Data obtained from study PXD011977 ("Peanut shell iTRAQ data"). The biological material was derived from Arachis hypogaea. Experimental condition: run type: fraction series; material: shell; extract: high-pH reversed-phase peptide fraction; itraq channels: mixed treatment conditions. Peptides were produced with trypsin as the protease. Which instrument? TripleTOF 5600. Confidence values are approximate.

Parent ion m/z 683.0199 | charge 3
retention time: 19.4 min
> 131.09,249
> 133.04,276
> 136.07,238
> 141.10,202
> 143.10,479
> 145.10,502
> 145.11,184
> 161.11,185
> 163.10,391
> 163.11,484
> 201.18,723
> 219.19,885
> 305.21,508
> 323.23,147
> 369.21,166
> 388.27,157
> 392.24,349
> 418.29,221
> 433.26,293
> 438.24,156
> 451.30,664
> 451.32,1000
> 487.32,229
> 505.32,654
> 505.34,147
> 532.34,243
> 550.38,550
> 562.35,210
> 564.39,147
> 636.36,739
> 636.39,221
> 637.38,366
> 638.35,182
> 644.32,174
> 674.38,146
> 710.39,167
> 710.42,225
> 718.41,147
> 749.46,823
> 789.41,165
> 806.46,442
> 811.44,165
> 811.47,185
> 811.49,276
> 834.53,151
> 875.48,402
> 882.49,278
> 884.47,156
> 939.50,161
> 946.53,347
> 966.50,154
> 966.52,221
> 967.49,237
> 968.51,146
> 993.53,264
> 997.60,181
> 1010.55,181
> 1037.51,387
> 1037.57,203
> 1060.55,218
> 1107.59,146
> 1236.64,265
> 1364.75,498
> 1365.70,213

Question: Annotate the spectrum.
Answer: y1+ = 451.32, b4+ = 749.46, b3+ = 636.36, b2+ = 505.32, y2+ = 550.38, cleaved tag = 305.21, b5+ = 806.46, b1+ = 392.24, y5+ = 882.49, immonium C(cam) = 133.04, b9+ = 1236.64, y6-NH3+ = 993.53, b2-H2O+ = 487.32, y3+ = 710.42, y4+ = 811.47, y6+ = 1010.55, b6+ = 966.50

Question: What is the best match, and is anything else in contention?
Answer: [+304.2054]-SIMLGC[+57.0215]AQATC[+57.0215]VK[+304.2054]
Estimated probability: 0.99

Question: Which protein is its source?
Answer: SCP domain-containing protein (Ahy_B01g052515, A0A445APP9), residues 142 to 154.